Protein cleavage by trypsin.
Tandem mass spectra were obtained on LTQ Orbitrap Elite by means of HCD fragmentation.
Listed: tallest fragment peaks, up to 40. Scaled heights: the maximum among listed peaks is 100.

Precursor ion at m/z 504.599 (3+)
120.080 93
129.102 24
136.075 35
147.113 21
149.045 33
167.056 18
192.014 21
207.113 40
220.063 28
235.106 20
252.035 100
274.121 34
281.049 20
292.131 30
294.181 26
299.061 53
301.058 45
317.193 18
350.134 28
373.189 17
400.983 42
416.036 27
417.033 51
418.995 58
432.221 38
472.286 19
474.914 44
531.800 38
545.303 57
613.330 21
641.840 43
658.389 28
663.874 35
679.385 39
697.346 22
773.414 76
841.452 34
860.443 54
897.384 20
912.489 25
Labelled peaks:
  147.113 y1 +K
  294.181 y2 +F
  531.800 y9++
  613.330 y10++ +Y
  641.840 y11++ +G
  129.102 y1-H2O
  120.080 imm F
  136.075 imm Y
Plausible peptides: {"AGTGYAAIDRLEFK": "strong, 90%"}
Modifications: none
Molecular formula: C68H106N18O21
Calculated monoisotopic mass: 1510.7780 Da
Intensity explained: 20%
Bonds covered: 5 of 13
Order taken from the database: A1-T3, A6-E12